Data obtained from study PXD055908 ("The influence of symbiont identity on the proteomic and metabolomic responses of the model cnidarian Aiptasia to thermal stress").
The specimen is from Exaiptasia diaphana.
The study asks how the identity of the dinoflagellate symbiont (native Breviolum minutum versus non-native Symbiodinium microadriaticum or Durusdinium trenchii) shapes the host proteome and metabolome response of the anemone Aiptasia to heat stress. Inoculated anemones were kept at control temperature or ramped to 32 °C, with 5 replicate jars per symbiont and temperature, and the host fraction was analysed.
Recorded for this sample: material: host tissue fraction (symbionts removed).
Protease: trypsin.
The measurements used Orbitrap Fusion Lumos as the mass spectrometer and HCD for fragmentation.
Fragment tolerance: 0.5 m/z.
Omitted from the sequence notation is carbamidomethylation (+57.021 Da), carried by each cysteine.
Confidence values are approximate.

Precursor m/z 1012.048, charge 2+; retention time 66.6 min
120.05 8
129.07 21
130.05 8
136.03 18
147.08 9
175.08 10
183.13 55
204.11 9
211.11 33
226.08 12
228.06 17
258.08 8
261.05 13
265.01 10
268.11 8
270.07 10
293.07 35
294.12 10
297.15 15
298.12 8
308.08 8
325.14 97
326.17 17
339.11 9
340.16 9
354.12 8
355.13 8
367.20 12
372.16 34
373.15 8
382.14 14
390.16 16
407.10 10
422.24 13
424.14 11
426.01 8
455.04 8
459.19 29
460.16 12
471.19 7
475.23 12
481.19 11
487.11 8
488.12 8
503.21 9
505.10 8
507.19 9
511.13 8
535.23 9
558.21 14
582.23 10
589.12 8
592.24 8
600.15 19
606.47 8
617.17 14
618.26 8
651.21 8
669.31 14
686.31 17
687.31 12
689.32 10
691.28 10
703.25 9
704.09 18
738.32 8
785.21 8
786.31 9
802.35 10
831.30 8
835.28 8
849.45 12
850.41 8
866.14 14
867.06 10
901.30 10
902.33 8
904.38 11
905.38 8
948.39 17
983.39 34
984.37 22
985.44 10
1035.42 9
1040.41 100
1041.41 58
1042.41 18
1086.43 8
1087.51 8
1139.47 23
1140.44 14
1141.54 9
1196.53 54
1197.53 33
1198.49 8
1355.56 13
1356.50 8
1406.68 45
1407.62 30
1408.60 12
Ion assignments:
mz,ion
147.08,y(1)+
265.01,a(2)+
293.07,b(2)+
354.12,y(3)-H2O+
355.13,y(3)-NH3+
372.16,y(3)+
373.15,y(3)+ 13C
390.16,b(3)+
459.19,y(4)+
460.16,y(4)+ 13C
475.23,a(4)+
503.21,b(4)+
558.21,y(5)+
589.12,a(5)+
600.15,b(5)-NH3+
617.17,b(5)+
618.26,b(5)+ 13C
686.31,y(6)+
785.21,y(7)+
983.39,y(9)+ or b(9)+
1040.41,y(10)+
1041.41,y(10)+ 13C
1139.47,y(11)+
1140.44,y(11)+ 13C
1196.53,y(12)+
1197.53,y(12)+ 13C
1406.68,y(14)+
1407.62,y(14)+ 13C
Possible sequences:
#1 YEPINPIGVGPTVQVSPQK (confidence 99%)
Formula: C92H147N23O28
Share of listed intensity explained: 42%
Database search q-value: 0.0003
Protein: Integrin beta (A0A913WWA3)
Precursor neutral mass: 2022.081 Da
Order taken from the database: Y1-E2, P6-I7, G10-T12, P17-Q18